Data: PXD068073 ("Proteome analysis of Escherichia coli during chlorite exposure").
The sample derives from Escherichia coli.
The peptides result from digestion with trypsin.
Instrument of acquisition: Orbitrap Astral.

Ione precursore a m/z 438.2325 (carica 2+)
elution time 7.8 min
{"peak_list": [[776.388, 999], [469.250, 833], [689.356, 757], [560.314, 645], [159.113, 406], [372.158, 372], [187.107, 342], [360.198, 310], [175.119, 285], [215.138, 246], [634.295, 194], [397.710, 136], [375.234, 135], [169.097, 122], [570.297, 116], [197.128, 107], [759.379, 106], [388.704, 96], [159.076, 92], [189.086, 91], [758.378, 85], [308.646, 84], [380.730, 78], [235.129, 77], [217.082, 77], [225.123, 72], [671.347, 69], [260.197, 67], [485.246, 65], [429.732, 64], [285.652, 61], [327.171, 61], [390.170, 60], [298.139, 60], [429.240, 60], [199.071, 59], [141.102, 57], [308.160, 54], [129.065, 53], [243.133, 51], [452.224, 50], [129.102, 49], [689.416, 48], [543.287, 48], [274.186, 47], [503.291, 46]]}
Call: VSEGQTVR, high, 99%
Modified residues: none; Theoretical neutral mass: 874.4508 Da; Intensity explained: 53%; Bond coverage: 7 of 7; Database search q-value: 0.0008; Protein match: Large ribosomal subunit protein bL21 (rplU, P0AG49); Precursor neutral mass: 874.450 Da
Annotation: a2 159.113, b2-H2O 169.097, y1 175.119, b2 187.107, int. SE-CO 189.086, int. SE-H2O 199.071, int. SE 217.082, y2 274.186, b3-H2O 298.139, y3 375.234, y4 503.291, y5-NH3 543.287, y5 560.314, y6-H2O 671.347, y6 689.356, y7-H2O 758.378, y7 776.388